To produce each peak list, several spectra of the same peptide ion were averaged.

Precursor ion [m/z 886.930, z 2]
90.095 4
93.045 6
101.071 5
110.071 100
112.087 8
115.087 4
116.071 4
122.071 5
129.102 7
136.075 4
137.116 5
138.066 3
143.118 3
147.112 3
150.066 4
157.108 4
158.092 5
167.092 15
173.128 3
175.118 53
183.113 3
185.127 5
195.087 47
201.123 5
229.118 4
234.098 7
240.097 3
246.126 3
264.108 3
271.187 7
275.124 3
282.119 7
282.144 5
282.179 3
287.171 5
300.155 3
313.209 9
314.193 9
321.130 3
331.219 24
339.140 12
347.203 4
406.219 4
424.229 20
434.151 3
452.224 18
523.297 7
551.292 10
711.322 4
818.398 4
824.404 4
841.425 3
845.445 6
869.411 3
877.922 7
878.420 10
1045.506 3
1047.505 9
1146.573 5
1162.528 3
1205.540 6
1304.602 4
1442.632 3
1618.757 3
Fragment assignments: 175.118: y1; 331.219: y2; 818.398: y14 2+; 195.087: b2; 282.119: b3; 339.140: b4; 452.224: b5; 551.292: b6; 711.322: b7; 824.404: b8; 1442.632: b13; 157.108: y1-H2O; 158.092: y1-NH3; 313.209: y2-H2O; 314.193: y2-NH3; 1045.506: y8-NH3; 1205.540: y9-NH3; 1304.602: y10-NH3; 1618.757: y14-NH3; 264.108: b3-H2O; 321.130: b4-H2O; 167.092: a2; 424.229: a5; 523.297: a6; 877.922: p-H2O 2+; 878.420: p-NH3 2+; 434.151: C[Carbamidomethyl]LC[Carbamidomethyl] internal; 110.071: Imm-H; 112.087: Imm-R-NH3
Sequence: HGSGIVC[Carbamidomethyl]LC[Carbamidomethyl]ITEDRR (prob. 99%)
PTMs: carbamidomethylation on C7 and carbamidomethylation on C9
Chemical formula: C71H121N25O24S2
Calculated monoisotopic mass: 1771.8458 Da
Intensity explained: 72%
Bond coverage: 10 of 14
Protein: 3,4-dihydroxy-2-butanone 4-phosphate synthase (ribB, P0A7J0)
Protein's organism: Escherichia coli
Order taken from the database: C9-D13

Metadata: Source organism: Escherichia coli. Peptide fragmentation: HCD.